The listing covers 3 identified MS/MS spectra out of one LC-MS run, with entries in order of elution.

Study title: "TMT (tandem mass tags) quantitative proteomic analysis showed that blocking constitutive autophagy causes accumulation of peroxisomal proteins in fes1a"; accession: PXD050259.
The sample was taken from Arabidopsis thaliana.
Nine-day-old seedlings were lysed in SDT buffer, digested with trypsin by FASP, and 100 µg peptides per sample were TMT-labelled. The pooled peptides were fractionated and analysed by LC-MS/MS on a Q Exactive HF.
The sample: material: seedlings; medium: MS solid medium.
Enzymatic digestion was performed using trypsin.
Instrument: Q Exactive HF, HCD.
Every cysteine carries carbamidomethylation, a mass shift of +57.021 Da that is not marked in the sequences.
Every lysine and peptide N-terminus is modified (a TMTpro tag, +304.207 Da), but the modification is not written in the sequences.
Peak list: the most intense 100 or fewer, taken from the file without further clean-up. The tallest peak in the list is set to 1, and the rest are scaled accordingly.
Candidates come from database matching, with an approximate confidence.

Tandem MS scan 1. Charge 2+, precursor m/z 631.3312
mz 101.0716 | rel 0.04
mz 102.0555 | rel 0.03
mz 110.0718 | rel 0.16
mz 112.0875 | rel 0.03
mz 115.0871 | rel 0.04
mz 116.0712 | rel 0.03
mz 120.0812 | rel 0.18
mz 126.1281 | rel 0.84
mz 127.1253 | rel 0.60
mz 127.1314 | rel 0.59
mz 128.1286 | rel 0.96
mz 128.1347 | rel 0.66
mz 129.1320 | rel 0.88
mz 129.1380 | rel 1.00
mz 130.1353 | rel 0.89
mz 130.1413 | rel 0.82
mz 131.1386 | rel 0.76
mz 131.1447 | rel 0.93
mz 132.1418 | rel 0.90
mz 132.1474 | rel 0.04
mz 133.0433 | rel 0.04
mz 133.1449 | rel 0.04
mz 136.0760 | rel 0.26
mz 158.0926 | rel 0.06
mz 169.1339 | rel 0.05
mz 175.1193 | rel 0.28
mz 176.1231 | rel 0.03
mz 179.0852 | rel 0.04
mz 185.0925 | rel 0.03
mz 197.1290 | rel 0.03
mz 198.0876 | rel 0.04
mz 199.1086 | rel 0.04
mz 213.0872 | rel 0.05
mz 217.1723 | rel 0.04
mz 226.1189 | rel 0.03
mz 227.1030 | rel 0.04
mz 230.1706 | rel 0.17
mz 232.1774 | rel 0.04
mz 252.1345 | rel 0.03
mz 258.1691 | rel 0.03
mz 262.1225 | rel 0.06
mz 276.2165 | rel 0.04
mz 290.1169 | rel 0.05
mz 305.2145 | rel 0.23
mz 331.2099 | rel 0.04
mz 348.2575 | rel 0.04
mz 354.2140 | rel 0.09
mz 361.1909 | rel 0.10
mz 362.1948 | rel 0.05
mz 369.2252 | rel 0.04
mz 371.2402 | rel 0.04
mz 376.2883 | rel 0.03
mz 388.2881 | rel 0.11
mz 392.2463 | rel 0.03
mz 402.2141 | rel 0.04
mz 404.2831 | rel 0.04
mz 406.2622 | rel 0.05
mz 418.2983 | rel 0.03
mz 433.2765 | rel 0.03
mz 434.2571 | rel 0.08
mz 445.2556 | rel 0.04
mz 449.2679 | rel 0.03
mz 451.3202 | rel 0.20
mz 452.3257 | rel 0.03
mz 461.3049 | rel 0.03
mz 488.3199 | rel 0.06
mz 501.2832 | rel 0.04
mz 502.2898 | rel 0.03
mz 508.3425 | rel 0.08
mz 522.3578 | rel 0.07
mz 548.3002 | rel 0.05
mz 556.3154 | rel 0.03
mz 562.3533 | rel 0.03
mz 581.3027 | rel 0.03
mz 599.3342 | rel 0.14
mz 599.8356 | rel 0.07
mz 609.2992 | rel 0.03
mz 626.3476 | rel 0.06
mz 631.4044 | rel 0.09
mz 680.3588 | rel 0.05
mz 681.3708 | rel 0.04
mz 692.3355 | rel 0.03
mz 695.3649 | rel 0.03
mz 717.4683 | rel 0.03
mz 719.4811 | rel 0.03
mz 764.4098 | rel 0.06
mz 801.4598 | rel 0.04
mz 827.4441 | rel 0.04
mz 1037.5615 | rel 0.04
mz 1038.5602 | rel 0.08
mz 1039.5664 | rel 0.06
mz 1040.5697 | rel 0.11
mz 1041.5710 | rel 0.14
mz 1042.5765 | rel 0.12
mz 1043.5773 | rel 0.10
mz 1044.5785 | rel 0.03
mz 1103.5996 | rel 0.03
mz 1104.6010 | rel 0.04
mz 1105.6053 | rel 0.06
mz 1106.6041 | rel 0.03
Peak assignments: 175.1193 (y1 +R), 371.2402 (y3 +PV), 681.3708 (y5 +YF), 434.2571 (b1 +E), 158.0926 (y1-NH3), 354.2140 (y3-NH3), 501.2832 (y4-NH3), 764.4098 (y6-CH4SO), 680.3588 (b3-CH4SO), 406.2622 (a1), 599.3342 (parent-CH4SO++), 102.0555 (imm(E)), 112.0875 (imm(R-NH3)), 120.0812 (imm(F)), 136.0760 (imm(Y)), 305.2145 (whole tag), 126.1281 (tag reporter), 127.1253 (tag reporter), 127.1314 (tag reporter), 128.1286 (tag reporter), 128.1347 (tag reporter), 129.1320 (tag reporter), 129.1380 (tag reporter), 130.1353 (tag reporter), 130.1413 (tag reporter), 131.1386 (tag reporter), 131.1447 (tag reporter), 132.1418 (tag reporter), 132.1474 (tag reporter), 133.1449 (tag reporter), 176.1231 (y1 13C), 599.8356 (parent-CH4SO++ 13C)
Match: EM(+15.99)YFPVR
Match probability: 99%

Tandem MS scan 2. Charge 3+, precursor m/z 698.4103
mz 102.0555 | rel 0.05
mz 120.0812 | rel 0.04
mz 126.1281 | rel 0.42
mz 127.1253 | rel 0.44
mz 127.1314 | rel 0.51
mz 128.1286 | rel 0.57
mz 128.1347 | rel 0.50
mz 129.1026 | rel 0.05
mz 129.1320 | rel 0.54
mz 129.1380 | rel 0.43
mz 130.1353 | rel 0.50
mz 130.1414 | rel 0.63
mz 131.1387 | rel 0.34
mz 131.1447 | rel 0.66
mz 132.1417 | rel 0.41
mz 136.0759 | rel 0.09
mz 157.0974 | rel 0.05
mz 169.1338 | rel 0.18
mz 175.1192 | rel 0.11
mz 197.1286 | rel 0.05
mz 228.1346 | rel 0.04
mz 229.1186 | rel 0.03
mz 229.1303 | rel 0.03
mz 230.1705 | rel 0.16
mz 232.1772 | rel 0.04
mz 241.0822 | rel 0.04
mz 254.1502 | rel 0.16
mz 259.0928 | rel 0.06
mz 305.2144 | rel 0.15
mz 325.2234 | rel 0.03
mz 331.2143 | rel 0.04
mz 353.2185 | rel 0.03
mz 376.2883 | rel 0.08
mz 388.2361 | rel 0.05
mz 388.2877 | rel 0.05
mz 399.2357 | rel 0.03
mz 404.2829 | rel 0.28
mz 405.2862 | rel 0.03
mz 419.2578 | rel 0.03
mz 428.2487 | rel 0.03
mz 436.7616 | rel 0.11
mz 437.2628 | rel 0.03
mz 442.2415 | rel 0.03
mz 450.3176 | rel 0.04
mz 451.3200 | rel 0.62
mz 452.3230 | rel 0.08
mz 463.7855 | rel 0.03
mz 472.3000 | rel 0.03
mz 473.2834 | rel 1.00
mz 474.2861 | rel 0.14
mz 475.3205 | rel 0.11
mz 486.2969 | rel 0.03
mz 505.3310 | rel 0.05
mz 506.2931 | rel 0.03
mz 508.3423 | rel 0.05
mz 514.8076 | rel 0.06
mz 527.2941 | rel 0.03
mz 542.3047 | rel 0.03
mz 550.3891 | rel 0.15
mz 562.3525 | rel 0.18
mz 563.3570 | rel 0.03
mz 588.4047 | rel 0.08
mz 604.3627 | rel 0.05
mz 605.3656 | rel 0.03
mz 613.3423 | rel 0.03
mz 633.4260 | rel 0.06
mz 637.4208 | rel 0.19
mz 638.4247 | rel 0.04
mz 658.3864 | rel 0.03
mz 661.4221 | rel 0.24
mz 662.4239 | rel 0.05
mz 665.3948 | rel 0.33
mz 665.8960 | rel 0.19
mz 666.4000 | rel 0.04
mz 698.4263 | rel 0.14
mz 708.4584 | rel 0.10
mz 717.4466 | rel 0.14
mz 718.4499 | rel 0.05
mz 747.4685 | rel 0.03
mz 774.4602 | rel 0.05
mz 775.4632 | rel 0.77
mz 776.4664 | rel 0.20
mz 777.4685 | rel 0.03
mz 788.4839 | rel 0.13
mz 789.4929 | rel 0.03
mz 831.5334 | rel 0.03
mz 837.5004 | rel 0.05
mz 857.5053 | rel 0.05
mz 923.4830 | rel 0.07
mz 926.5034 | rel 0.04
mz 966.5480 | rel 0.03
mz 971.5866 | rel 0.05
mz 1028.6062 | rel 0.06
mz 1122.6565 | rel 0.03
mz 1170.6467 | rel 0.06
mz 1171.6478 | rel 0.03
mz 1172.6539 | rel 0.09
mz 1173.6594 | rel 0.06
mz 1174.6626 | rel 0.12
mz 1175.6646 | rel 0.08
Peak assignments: 451.3200 (y1 +K), 550.3891 (y2 +V), 637.4208 (y3 +S), 708.4584 (y4 +A), 837.5004 (y5 +E), 419.2578 (y5++), 966.5480 (y6 +E), 404.2829 (b1 +V), 505.3310 (b2 +T), 562.3525 (b3 +G), 661.4221 (b4 +V), 775.4632 (b5 +N), 971.5866 (b7 +PV), 1028.6062 (b8 +G), 376.2883 (a1), 633.4260 (a4), 747.4685 (a5), 254.1502 (int PVG), 353.2185 (int PVGV), 102.0555 (imm(E)), 305.2144 (whole tag), 126.1281 (tag reporter), 127.1253 (tag reporter), 127.1314 (tag reporter), 128.1286 (tag reporter), 128.1347 (tag reporter), 129.1320 (tag reporter), 129.1380 (tag reporter), 130.1353 (tag reporter), 130.1414 (tag reporter), 131.1387 (tag reporter), 131.1447 (tag reporter), 132.1417 (tag reporter), 405.2862 (b1 13C), 452.3230 (y1 13C), 563.3570 (b3 13C), 638.4247 (y3 13C), 662.4239 (b4 13C), 776.4664 (b5 13C), 777.4685 (b5 13C2)
Match: VTGVNPVGVEEASVK
Match probability: 99%
Protein's organism: Arabidopsis thaliana

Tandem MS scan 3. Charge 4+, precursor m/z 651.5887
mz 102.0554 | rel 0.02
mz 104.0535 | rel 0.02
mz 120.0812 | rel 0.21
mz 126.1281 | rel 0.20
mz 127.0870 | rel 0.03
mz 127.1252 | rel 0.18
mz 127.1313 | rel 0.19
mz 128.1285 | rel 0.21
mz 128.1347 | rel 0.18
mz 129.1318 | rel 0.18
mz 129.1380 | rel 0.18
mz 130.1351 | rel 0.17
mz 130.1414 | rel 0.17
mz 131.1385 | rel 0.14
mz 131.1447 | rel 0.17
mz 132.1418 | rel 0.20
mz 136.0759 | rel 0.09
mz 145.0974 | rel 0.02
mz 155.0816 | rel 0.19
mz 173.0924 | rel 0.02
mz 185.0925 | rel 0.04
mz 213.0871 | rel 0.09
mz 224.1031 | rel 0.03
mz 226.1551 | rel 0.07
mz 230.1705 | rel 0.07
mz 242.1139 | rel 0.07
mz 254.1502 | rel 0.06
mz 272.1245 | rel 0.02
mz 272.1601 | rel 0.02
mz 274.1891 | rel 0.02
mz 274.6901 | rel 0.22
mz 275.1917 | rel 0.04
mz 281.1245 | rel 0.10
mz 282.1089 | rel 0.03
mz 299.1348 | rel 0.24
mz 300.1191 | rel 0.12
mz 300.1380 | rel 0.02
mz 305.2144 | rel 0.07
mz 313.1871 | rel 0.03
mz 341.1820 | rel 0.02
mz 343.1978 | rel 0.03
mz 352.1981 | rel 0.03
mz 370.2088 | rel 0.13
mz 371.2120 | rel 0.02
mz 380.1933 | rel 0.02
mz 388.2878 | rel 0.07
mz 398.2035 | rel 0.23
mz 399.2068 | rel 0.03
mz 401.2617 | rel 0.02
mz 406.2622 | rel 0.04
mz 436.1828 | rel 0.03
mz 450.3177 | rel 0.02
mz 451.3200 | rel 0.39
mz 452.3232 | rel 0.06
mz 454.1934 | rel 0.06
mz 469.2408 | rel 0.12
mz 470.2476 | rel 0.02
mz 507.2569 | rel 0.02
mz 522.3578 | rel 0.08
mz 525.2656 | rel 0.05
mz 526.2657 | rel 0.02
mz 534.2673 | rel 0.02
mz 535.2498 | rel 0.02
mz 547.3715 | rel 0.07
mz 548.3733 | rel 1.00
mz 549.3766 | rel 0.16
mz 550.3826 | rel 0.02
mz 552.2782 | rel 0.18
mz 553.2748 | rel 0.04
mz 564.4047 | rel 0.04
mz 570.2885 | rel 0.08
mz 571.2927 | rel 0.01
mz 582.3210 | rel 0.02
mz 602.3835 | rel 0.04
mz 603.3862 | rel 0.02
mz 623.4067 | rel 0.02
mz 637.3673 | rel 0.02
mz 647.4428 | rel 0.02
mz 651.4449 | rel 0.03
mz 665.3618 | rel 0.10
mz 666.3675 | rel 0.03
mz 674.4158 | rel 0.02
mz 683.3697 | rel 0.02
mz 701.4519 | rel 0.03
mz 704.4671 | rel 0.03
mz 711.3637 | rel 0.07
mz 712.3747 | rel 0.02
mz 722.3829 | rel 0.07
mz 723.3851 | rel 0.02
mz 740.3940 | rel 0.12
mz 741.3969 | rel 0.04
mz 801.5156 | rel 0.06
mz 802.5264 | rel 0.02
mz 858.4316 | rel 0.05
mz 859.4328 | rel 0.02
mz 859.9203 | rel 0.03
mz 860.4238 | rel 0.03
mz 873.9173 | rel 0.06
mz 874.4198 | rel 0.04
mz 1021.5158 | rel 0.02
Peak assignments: 451.3200 (y1 +K), 522.3578 (y2 +A), 623.4067 (y3 +T), 582.3210 (b3 +YGG), 711.3637 (b4 +E), 858.4316 (b5 +F), 873.9173 (b12++), 683.3697 (a4), 102.0554 (imm(E)), 120.0812 (imm(F)), 136.0759 (imm(Y)), 305.2144 (whole tag), 126.1281 (tag reporter), 127.1252 (tag reporter), 127.1313 (tag reporter), 128.1285 (tag reporter), 128.1347 (tag reporter), 129.1318 (tag reporter), 129.1380 (tag reporter), 130.1351 (tag reporter), 130.1414 (tag reporter), 131.1385 (tag reporter), 131.1447 (tag reporter), 132.1418 (tag reporter), 452.3232 (y1 13C), 859.4328 (b5 13C), 874.4198 (b12++ 13C)
Match: YGGEFYVPRDEEFSTAK
Match probability: 99%